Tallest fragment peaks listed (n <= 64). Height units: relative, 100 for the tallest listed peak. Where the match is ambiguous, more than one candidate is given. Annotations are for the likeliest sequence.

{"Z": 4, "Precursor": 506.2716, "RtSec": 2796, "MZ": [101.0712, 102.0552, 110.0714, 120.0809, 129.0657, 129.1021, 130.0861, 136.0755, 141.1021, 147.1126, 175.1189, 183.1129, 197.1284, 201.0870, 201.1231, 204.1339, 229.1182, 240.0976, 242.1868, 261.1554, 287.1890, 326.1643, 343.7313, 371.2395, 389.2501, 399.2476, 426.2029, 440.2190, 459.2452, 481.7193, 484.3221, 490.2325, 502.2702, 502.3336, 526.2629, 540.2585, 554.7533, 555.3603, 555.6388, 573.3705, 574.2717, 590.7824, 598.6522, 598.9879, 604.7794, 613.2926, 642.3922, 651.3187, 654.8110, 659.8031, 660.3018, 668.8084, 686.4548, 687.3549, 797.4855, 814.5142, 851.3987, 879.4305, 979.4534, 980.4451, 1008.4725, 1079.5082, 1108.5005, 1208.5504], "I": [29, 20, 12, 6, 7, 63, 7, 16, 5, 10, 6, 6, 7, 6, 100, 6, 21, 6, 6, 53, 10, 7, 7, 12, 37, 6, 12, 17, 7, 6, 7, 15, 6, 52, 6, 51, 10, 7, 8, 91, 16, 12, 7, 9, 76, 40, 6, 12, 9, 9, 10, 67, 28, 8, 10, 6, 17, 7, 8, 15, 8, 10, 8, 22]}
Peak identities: imm(Q) = 101.07; imm(E) = 102.06; imm(H) = 110.07; y1-H2O = 129.10; y1-NH3 = 130.09; y1 = 147.11; int EA = 201.09; a2 = 201.12; y2 = 204.13; b2 = 229.12; int LK = 242.19; y3 = 261.16; y6^2+ = 287.19; b5^2+ = 326.16; y7^2+ = 343.73; y4-H2O = 371.24; y4 = 389.25; y8-NH3^2+ = 399.25; b7^2+ = 440.22; y5 = 502.33; b9^2+ = 540.26; y15^3+ = 555.64; y6 = 573.37; y16^3+ = 598.65; y16^3+ 13C = 598.99; b10^2+ = 604.78; b5 = 651.32; b11-H2O^2+ = 659.80; b11-NH3^2+ = 660.30; b11^2+ = 668.81; y7 = 686.45; y8-NH3 = 797.49; y8 = 814.51; b7 = 879.43; b8 = 1008.47; b9 = 1079.51; b10 = 1208.55
Call: DLQ(deam)HRLDEAEQLALKGGK
Probability: 50%
Alternative assignments: DLQ(deam)HRLDEAEQIALKGGK (confidence 50%)
Mass alone cannot separate the I and L versions.
Measured neutral mass: 2021.057 Da

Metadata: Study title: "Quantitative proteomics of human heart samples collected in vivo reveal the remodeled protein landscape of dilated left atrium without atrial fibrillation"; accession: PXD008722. Taxonomy: Homo sapiens. Recorded for this sample: material: right atrium biopsy; clinical group: mitral valve regurgitation; fraction: 4. Digestion protease: trypsin. Acquisition details: instrument Q Exactive, fragmentation HCD.